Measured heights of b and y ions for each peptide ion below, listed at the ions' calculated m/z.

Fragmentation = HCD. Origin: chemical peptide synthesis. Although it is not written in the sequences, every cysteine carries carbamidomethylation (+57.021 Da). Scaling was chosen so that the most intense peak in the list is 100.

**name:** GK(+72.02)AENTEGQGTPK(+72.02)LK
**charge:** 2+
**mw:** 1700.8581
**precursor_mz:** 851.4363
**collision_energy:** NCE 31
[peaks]
'147.113': 28 "y1"
'258.145': 83 "b2"
'260.197': 12 "y2"
'329.182': 48 "b3"
'401.682': 1 "b7²⁺"
'458.225': 11 "b4"
'460.313': 5 "y3"
'494.223': 2 "b9²⁺"
'557.366': 100 "y4"
'565.806': 1 "y10²⁺"
'572.267': 5 "b5"
'658.413': 9 "y5"
'673.315': 5 "b6"
'687.349': 10 "y12²⁺"
'715.435': 36 "y6"
'722.868': 2 "y13²⁺"
'802.358': 2 "b7"
'843.493': 5 "y7"
'859.379': 1 "b8"
'900.515': 32 "y8"
'987.438': 4 "b9"
'1029.557': 17 "y9"
'1130.605': 16 "y10"
'1145.507': 2 "b11"
'1242.560': 1 "b12"
'1244.648': 17 "y11"
'1373.691': 20 "y12"
'1442.676': 1 "b13"
'1444.728': 15 "y13"

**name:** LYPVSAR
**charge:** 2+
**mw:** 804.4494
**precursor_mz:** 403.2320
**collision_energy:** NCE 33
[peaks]
'175.119': 87 "y1"
'246.156': 2 "y2"
'265.158': 17 "y5²⁺"
'277.155': 3 "b2"
'333.188': 28 "y3"
'432.257': 25 "y4"
'529.309': 100 "y5"
'560.308': 7 "b5"

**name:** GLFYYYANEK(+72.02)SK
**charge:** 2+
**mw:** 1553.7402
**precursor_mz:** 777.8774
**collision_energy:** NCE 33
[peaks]
'147.113': 11 "y1"
'171.113': 22 "b2"
'234.145': 13 "y2"
'318.181': 50 "b3"
'434.261': 34 "y3"
'481.245': 6 "b4"
'563.304': 15 "y4"
'644.308': 3 "b5"
'677.346': 37 "y5"
'748.384': 61 "y6"
'911.447': 100 "y7"
'1074.510': 93 "y8"
'1237.573': 45 "y9"
'1384.642': 7 "y10"

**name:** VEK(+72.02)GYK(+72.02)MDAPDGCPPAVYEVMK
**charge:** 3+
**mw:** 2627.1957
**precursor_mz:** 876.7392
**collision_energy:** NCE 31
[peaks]
'147.113': 29 "y1"
'229.118': 15 "b2"
'278.153': 12 "y2"
'377.222': 6 "y3"
'425.221': 2 "b6²⁺"
'429.234': 13 "b3"
'468.747': 12 "y8²⁺"
'486.256': 16 "b4"
'506.264': 7 "y4"
'517.273': 93 "y9²⁺"
'625.799': 3 "y11²⁺"
'632.300': 7 "b10²⁺"
'649.319': 18 "b5"
'669.328': 18 "y5"
'718.324': 10 "b12²⁺"
'768.396': 7 "y6"
'798.339': 3 "b13²⁺"
'839.433': 19 "y7"
'849.435': 19 "b6"
'936.486': 24 "y8"
'980.476': 7 "b7"
'1033.539': 100 "y9"
'1061.977': 1 "b18²⁺"
'1095.503': 10 "b8"
'1166.540': 9 "b9"
'1193.569': 1 "y10"
'1250.591': 3 "y11"
'1378.620': 4 "b11"

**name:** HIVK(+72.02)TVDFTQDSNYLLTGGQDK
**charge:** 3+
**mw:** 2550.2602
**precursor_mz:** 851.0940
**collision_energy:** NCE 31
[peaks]
'147.113': 24 "y1"
'251.150': 25 "b2"
'275.671': 4 "b4²⁺"
'303.148': 5 "y6²⁺"
'326.195': 11 "b5²⁺"
'350.219': 20 "b3"
'390.198': 3 "y3"
'433.243': 15 "b7²⁺"
'447.220': 17 "y4"
'504.241': 80 "y5"
'550.335': 42 "b4"
'557.301': 5 "b9²⁺"
'598.301': 4 "y11²⁺"
'605.289': 100 "y6"
'621.330': 1 "b10²⁺"
'651.382': 14 "b5"
'678.843': 4 "b11²⁺"
'718.373': 87 "y7"
'722.359': 5 "b12²⁺"
'750.451': 26 "b6"
'770.368': 7 "y14²⁺"
'779.381': 2 "b13²⁺"
'831.457': 47 "y8"
'843.902': 5 "y15²⁺"
'860.912': 11 "b14²⁺"
'865.478': 36 "b7"
'901.416': 8 "y16²⁺"
'917.455': 5 "b15²⁺"
'994.520': 35 "y9"
'1001.474': 2 "y18²⁺"
'1012.546': 26 "b8"
'1108.563': 14 "y10"
'1113.594': 11 "b9"
'1145.571': 3 "b20²⁺"
'1195.595': 13 "y11"
'1241.652': 8 "b10"
'1310.622': 24 "y12"
'1356.679': 14 "b11"
'1438.681': 1 "y13"
'1539.729': 1 "y14"
'1557.754': 3 "b13"
'1686.797': 1 "y15"
'1833.902': 3 "b15"

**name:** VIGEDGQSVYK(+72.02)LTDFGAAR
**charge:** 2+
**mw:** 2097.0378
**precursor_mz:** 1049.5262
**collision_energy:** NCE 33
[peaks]
'175.119': 30 "y1"
'213.160': 18 "b2"
'246.156': 7 "y2"
'270.181': 12 "b3"
'317.193': 3 "y3"
'374.215': 15 "y4"
'521.283': 57 "y5"
'636.310': 18 "y6"
'737.358': 44 "y7"
'786.363': 4 "b8"
'850.442': 49 "y8"
'1050.558': 51 "y9"
'1213.621': 100 "y10"
'1312.690': 30 "y11"
'1399.722': 66 "y12"
'1584.802': 19 "y14"
'1699.829': 14 "y15"
'1885.893': 14 "y17"

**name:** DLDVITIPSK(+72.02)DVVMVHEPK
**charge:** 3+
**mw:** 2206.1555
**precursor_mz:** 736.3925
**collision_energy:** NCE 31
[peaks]
'147.113': 4 "y1"
'187.108': 11 "y3²⁺"
'229.118': 39 "b2"
'244.166': 21 "y2"
'305.171': 1 "y5²⁺"
'344.145': 91 "b3"
'370.692': 1 "y6²⁺"
'373.208': 4 "y3"
'443.214': 19 "b4"
'469.760': 1 "y8²⁺"
'510.267': 11 "y4"
'527.273': 1 "y9²⁺"
'556.298': 2 "b5"
'609.336': 3 "y5"
'627.332': 2 "y10²⁺"
'657.345': 1 "b6"
'670.848': 4 "y11²⁺"
'684.866': 1 "b12²⁺"
'719.374': 100 "y12²⁺"
'734.401': 1 "b13²⁺"
'740.376': 6 "y6"
'775.916': 13 "y13²⁺"
'826.440': 5 "y14²⁺"
'839.444': 7 "y7"
'867.482': 1 "b8"
'882.982': 3 "y15²⁺"
'938.513': 5 "y8"
'1053.540': 8 "y9"
'1253.656': 1 "y10"
'1340.688': 4 "y11"
'1437.741': 28 "y12"
'1550.825': 1 "y13"
'1651.872': 1 "y14"

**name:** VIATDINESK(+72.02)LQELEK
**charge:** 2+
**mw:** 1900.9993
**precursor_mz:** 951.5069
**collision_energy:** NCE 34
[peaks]
'147.113': 30 "y1"
'213.160': 100 "b2"
'276.155': 12 "y2"
'284.197': 33 "b3"
'389.239': 18 "y3"
'500.271': 31 "b5"
'518.282': 24 "y4"
'646.341': 38 "y5"
'759.425': 39 "y6"
'959.541': 28 "y7"
'1046.573': 56 "y8"
'1175.615': 29 "y9"
'1289.658': 79 "y10"
'1402.742': 26 "y11"
'1517.769': 25 "y12"
'1618.817': 16 "y13"
'1689.854': 24 "y14"

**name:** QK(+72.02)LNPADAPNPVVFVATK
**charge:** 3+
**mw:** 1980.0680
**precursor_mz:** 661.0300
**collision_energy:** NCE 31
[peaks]
'147.113': 74 "y1"
'248.160': 37 "y2"
'327.184': 42 "b5²⁺"
'329.182': 47 "b2"
'362.703': 23 "b6²⁺"
'382.239': 7 "y7²⁺"
'418.266': 32 "y4"
'420.217': 17 "b7²⁺"
'430.766': 27 "y8²⁺"
'442.266': 14 "b3"
'455.735': 7 "b8²⁺"
'487.787': 16 "y9²⁺"
'536.313': 10 "y10²⁺"
'556.309': 64 "b4"
'561.283': 5 "b10²⁺"
'565.334': 17 "y5"
'653.362': 26 "b5"
'664.403': 8 "y6"
'763.471': 18 "y7"
'839.426': 2 "b7"
'860.524': 100 "y8"
'910.463': 50 "b8"
'974.567': 9 "y9"
'1071.620': 31 "y10"

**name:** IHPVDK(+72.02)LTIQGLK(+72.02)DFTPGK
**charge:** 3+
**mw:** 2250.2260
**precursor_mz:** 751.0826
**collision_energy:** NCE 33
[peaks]
'147.113': 18 "y1"
'204.134': 18 "y2"
'251.150': 51 "b2"
'301.187': 100 "y3"
'381.711': 6 "b6²⁺"
'402.235': 21 "y4"
'432.727': 3 "y7²⁺"
'438.253': 3 "b7²⁺"
'447.271': 4 "b4"
'488.777': 7 "b8²⁺"
'489.269': 6 "y8²⁺"
'545.319': 2 "b9²⁺"
'549.303': 9 "y5"
'562.298': 6 "b5"
'581.809': 4 "y10²⁺"
'637.859': 4 "b11²⁺"
'664.330': 27 "y6"
'745.417': 3 "y13²⁺"
'762.414': 30 "b6"
'864.446': 16 "y7"
'875.499': 25 "b7"
'976.546': 21 "b8"
'977.530': 14 "y8"
'1024.557': 5 "b17²⁺"
'1034.552': 34 "y9"
'1089.630': 8 "b9"
'1162.610': 15 "y10"
'1217.689': 6 "b10"
'1274.710': 8 "b11"
'1275.694': 9 "y11"
'1376.742': 3 "y12"
'1387.794': 4 "b12"

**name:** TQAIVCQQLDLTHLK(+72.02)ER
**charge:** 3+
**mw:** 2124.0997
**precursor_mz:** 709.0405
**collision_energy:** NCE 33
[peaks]
'175.119': 17 "y1"
'230.114': 100 "b2"
'301.151': 76 "b3"
'304.162': 10 "y2"
'377.714': 3 "y5²⁺"
'414.235': 9 "b4"
'428.238': 3 "y6²⁺"
'484.780': 4 "y7²⁺"
'504.278': 23 "y3"
'542.293': 3 "y8²⁺"
'598.835': 8 "y9²⁺"
'617.362': 24 "y4"
'662.865': 5 "y10²⁺"
'726.894': 7 "y11²⁺"
'754.421': 32 "y5"
'855.468': 39 "y6"
'968.552': 30 "y7"
'1083.579': 58 "y8"
'1196.663': 43 "y9"
'1324.722': 26 "y10"
'1452.781': 9 "y11"